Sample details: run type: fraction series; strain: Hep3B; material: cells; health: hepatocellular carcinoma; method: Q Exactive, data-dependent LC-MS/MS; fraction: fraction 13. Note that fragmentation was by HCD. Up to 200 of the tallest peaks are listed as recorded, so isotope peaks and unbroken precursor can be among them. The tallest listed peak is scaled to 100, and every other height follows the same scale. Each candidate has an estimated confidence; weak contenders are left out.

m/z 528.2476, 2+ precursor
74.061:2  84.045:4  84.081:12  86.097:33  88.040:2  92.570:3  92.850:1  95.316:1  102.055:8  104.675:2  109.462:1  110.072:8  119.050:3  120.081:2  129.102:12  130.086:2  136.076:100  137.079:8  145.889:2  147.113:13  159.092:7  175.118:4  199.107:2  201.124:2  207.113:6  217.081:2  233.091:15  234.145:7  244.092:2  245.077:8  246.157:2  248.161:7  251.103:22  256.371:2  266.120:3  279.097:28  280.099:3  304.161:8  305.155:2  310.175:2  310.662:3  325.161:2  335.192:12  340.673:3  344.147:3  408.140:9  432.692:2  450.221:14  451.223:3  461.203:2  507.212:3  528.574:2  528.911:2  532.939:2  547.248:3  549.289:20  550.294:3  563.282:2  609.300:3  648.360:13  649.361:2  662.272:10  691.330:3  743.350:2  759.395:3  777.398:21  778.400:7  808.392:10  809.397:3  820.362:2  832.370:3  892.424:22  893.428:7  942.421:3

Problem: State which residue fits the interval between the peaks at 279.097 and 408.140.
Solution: Observed 129.043, residue mass 129.043, matched to glutamate (E).

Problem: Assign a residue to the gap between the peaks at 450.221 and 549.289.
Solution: The separation is 99.068, consistent with valine (V) at residue mass 99.068.

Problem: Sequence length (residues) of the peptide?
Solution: Its length is 9 residues.

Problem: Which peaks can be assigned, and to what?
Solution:
147.11 → y1 +K
234.15 → y2 +S
335.19 → y3 +T
450.22 → y4 +D
549.29 → y5 +V
648.36 → y6 +V
777.40 → y7 +E
892.42 → y8 +D
279.10 → b2 +YD
408.14 → b3 +E
507.21 → b4 +V
129.10 → y1-H2O
130.09 → y1-NH3
759.40 → y7-H2O
251.10 → a2
217.08 → int(DT)
245.08 → int(DE)
344.15 → int(DEV)
74.06 → imm(T)
84.05 → imm(E-H2O)
84.08 → imm(K-NH3)
88.04 → imm(D)
102.06 → imm(E)
136.08 → imm(Y)
137.08 → imm(Y) 13C
280.10 → b2 13C
451.22 → y4 13C
550.29 → y5 13C
649.36 → y6 13C
778.40 → y7 13C
893.43 → y8 13C

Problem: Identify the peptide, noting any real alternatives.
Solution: YDEVVDTSK [99%]